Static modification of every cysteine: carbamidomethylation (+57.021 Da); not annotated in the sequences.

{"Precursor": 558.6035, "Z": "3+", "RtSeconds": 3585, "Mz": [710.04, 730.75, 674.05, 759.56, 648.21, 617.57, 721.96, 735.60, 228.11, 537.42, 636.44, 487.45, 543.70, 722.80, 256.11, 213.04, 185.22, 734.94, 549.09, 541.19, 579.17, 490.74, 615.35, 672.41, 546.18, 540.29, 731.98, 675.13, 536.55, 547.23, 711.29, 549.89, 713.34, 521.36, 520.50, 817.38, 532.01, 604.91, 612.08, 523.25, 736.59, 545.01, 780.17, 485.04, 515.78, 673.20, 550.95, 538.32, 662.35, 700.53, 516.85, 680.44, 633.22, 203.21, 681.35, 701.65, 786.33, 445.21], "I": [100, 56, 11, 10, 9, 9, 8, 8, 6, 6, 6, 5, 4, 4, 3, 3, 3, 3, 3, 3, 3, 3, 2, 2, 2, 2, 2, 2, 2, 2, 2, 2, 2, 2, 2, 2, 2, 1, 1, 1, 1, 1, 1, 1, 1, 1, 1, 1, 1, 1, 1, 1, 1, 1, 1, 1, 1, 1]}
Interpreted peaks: 636.44 y(5), 710.04 y(12)^2, 256.11 b(3) +ASP, 617.57 b(12)-H2O^2, 228.11 a(3)
Best hit: ASPLPDEAWATLSCR
Reliability: 85%
Elemental formula: C72H112N20O24S
Precursor error: +0.5 ppm
Explained intensity: 39%
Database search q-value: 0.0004
From protein: F-box/LRR-repeat protein 8 (Fbxl8, Q8CIG9)
Position in protein: 234-248
Observed mass: 1672.789 Da

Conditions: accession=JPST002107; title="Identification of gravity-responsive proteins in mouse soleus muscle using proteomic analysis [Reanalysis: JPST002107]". Taxon: Mus musculus. enzyme=trypsin. Acquisition was done on LTQ Orbitrap Elite. Fragment m/z values are accurate only to about 0.5.